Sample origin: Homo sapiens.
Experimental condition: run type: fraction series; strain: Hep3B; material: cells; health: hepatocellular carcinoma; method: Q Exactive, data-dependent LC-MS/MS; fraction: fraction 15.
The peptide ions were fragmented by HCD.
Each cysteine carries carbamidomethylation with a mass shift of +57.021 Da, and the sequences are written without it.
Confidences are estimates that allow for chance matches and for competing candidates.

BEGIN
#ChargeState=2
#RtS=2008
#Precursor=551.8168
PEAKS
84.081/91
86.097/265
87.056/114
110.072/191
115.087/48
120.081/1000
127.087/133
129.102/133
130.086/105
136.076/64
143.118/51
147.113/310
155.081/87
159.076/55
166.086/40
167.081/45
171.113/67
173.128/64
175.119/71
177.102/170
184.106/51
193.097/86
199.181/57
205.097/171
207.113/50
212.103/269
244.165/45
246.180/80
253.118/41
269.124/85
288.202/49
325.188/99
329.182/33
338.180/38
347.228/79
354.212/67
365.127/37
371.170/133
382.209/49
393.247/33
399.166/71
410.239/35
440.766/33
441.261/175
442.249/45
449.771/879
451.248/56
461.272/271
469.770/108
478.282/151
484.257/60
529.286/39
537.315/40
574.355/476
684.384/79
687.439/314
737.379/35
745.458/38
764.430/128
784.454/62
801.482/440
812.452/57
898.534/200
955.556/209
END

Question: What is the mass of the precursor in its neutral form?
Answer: Taking the proton mass 1.00728 off the m/z and then multiplying by 2 gives 1101.619 Da.

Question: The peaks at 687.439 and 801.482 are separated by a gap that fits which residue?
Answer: The gap amounts to 114.043; the matching residue is asparagine (N) at residue mass 114.043.

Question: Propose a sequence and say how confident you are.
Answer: FGPNLLNTVK
Confidence: high
Could also be: none

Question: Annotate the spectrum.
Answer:
- imm. K-NH3, 84.08
- imm. L/I, 86.10
- imm. N, 87.06
- imm. F, 120.08
- int. GP-CO, 127.09
- y1-H2O, 129.10
- y1-NH3, 130.09
- y1, 147.11
- int. GP, 155.08
- a2, 177.10
- int. PN-CO, 184.11
- b2, 205.10
- int. PN, 212.10
- y2, 246.18
- int. GPN, 269.12
- int. PNL, 325.19
- int. LNT, 329.18
- y3, 347.23
- int. GPNL, 382.21
- b4-NH3, 399.17
- y8-H2O++, 440.77
- y8-NH3++, 441.26
- y8++, 449.77
- y4, 461.27
- y9-NH3++, 469.77
- y9++, 478.28
- y5, 574.36
- y6, 687.44
- y7-NH3, 784.45
- y7, 801.48
- y8, 898.53
- y9, 955.56

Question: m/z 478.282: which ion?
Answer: The annotation at m/z 478.282 is y9++, which stands for the last 9 residues (GPNLLNTVK), charge 2+.

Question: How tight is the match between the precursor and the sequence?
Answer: Calculation gives m/z 551.8164, hence an error of +0.7 ppm.

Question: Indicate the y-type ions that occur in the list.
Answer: y1, y2, y3, y4, y5, y6, y7, y8 and y9.